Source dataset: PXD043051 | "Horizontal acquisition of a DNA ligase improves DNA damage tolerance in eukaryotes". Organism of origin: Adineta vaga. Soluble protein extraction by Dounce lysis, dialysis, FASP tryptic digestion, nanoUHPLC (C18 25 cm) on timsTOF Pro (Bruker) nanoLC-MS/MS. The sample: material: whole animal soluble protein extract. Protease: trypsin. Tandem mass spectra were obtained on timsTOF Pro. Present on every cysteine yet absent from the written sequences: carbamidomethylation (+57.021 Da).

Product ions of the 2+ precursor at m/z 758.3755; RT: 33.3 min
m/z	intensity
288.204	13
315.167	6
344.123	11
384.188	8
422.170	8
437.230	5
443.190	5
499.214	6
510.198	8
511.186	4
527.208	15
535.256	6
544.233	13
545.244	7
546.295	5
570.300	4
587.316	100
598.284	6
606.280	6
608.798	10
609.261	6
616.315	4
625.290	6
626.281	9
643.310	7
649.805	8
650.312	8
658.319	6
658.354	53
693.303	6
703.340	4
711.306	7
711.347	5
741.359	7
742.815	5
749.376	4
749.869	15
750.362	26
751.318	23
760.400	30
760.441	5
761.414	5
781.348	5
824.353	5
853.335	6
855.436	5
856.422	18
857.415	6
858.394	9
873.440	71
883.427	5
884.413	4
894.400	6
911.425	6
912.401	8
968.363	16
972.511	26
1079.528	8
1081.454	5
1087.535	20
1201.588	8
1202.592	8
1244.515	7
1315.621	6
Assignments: y2 = 288.20 | y5 = 587.32 | y6 = 658.35 | y8 = 873.44 | y8++ = 437.23 | y9 = 972.51 | y10 = 1087.54 | y11 = 1201.59 | y12 = 1315.62 | y12++ = 658.32 | b3 = 315.17 | b5 = 544.23 | b6 = 643.31 | b8 = 858.39 | y8-H2O = 855.44 | y8-NH3 = 856.42 | y12-NH3++ = 649.81 | b5-NH3 = 527.21 | b6-H2O = 625.29 | b6-NH3 = 626.28 | b9-H2O = 911.43 | b9-NH3 = 912.40 | parent-H2O++ = 749.38 | parent-NH3++ = 749.87 | int(NND) = 344.12 | int(NTAP) = 384.19 | int(NNDV) = 443.19 | y12-NH3++ iso1 = 650.31 | y11 iso1 = 1202.59
Call: SLNNDVNTAPSDLR
Confidence in the match: secure, 99%
PTMs: none; Elemental formula: C61H102N20O25; Calculated monoisotopic mass: 1514.7325 Da; Share of listed intensity explained: 63%; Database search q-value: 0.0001; Residues the ladder does not order: S1-L2, N7-T8, P10-D12, L13-R14